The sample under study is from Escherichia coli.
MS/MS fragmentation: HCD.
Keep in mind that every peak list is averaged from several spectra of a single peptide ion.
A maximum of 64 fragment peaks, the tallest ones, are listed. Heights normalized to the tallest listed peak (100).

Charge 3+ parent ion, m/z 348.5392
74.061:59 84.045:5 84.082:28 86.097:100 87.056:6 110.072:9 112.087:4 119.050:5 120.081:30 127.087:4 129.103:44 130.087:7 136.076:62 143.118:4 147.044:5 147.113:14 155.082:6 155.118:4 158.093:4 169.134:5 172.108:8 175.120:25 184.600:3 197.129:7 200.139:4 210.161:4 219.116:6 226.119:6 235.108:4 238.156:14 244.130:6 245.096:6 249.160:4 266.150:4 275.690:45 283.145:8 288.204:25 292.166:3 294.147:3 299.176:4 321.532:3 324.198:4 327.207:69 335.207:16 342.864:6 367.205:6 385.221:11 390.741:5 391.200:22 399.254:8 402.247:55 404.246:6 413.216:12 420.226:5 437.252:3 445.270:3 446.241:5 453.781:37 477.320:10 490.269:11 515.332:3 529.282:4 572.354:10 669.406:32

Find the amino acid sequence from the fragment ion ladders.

The precursor's neutral mass is 1042.596 Da, given m/z 348.5392 and charge 3+.

y series read C-terminus first; origin at water plus a proton (19.018):
y1 175.120: +156.102 = R
y2 288.204: +113.084 = L/I
y3 402.247: +114.043 = N
y4 515.332: +113.085 = L/I
y5 572.354: +57.022 = G
y6 669.406: +97.052 = P
Spacing between the final y ion and MH+: 374.20 = a gap (residues unknown)

Sequence with mass gaps: {374.20}PGLNLR. Mass does not tell L from I, so L stands for either.

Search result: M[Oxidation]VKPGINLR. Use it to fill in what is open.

374.20 Da is M[Oxidation]VK, whose residues add up to 374.199.
Calculated mass 1042.596 Da; observed 1042.596 Da.

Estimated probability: 99%
Fragment matches: 175.120 [y(1) +R], 288.204 [y(2) +L], 402.247 [y(3) +N], 515.332 [y(4) +I], 572.354 [y(5) +G], 669.406 [y(6) +P], 335.207 [y(6) 2+], 399.254 [y(7) 2+ +K], 529.282 [b(5)], 158.093 [y(1)-NH3], 385.221 [y(3)-NH3], 390.741 [y(7)-NH3 2+], 219.116 [a(2)], 327.207 [precursor-CH4SO 3+], 342.864 [precursor-NH3 3+], 84.082 [imm. K-NH3], 86.097 [imm. L/I], 87.056 [imm. N], 112.087 [imm. R-NH3]